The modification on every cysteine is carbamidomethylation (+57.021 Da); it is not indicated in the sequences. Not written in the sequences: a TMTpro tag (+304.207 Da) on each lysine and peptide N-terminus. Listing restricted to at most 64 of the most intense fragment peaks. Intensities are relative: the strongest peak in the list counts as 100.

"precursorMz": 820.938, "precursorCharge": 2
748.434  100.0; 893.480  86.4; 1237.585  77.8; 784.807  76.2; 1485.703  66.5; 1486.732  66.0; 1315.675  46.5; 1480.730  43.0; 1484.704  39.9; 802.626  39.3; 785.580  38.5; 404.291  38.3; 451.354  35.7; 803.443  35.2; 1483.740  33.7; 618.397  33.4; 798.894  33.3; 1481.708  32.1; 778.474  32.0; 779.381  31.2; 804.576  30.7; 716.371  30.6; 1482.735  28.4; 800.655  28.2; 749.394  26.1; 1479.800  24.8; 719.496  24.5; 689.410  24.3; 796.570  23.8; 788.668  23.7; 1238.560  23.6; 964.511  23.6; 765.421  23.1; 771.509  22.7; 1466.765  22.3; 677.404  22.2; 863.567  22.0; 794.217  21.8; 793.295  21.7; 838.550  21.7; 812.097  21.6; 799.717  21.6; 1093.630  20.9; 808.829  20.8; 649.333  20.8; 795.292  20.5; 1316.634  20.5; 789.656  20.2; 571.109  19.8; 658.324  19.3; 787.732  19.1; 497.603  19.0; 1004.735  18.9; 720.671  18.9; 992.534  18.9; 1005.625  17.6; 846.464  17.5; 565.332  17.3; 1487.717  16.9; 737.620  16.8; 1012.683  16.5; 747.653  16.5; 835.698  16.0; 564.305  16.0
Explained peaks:
748.434,y6
893.480,b5
1237.585,y10
404.291,b1
778.474,b4
964.511,y8
1466.765,b10
677.404,b3
1093.630,b7
649.333,y5
992.534,b6
564.305,b2
Best match: VCLTDVTIMER, 99%
PTMs: only the fixed ones
Chemical formula: C63[13C]7H122N16[15N]2O22S2
Matched intensity: 25%
Bond coverage: 8 of 10
Protein match: DNA repair protein RAD50 (RAD50, Q92878)
Position in protein: 787-797
Organism: Homo sapiens
Residues whose order the peaks leave open: I8-E10

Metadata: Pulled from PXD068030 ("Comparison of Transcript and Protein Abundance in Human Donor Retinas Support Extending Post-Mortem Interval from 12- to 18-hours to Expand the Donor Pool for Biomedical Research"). Sample organism: Homo sapiens. Experimental condition: material: retina (macular punch inferior to fovea); mixed in multiplex: post-mortem interval 12 h and 18 h, 7 donors; fraction: high pH fraction 23% acetonitrile. Digestion protease: trypsin. The instrument in this experiment was Orbitrap Eclipse; ions were fragmented by CID.